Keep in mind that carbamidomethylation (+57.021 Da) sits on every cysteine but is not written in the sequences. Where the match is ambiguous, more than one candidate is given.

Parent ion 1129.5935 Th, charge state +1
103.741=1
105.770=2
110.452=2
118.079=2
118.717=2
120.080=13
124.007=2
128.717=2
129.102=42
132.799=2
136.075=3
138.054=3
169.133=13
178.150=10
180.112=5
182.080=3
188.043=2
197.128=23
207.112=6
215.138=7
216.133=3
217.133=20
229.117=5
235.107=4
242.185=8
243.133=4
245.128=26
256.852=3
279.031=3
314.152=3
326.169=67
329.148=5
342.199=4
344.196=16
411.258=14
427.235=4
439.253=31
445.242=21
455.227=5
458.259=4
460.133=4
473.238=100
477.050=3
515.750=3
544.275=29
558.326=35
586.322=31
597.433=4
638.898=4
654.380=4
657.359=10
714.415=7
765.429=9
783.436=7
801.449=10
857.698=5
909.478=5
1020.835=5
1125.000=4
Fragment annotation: 182.08 -> y1; 329.15 -> y2; 544.28 -> y4; 657.36 -> y5; 245.13 -> b2; 344.20 -> b3; 473.24 -> b4; 586.32 -> b5; 714.42 -> b6; 801.45 -> b7; 455.23 -> b4-H2O; 783.44 -> b7-H2O; 217.13 -> a2; 445.24 -> a4; 558.33 -> a5; 169.13 -> int PV-CO; 197.13 -> int PV; 207.11 -> int SF-CO; 215.14 -> int EI-CO; 216.13 -> int KS; 229.12 -> int VE; 235.11 -> int SF; 242.19 -> int IK; 243.13 -> int EI; 326.17 -> int PVE; 342.20 -> int VEI; 439.25 -> int PVEI; 458.26 -> int EIKS; 654.38 -> int PVEIKS; 120.08 -> F immonium; 136.08 -> Y immonium
Possible identities:
1. FPVEIKSFY - 99%
Chemical formula: C57H80N10O14; Monoisotopic mass: 1128.5855 Da; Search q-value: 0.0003; From protein: Asparagine--tRNA ligase, cytoplasmic (NARS1, O43776); Precursor neutral mass: 1128.586 Da

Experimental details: Sample details: organism: Homo sapiens infected with Mycobacterium bovis BCG; strain: THP-1; material: macrophage-like cells (PMA-differentiated); treatment: infection with BCG-GFP; extract: HLA class I-bound peptides (W6/32 immunoprecipitation); fraction: pooled odd HPLC fractions. The spectra come from peptides that were not subjected to protease digestion. The mass spectrometer was Orbitrap Fusion Lumos.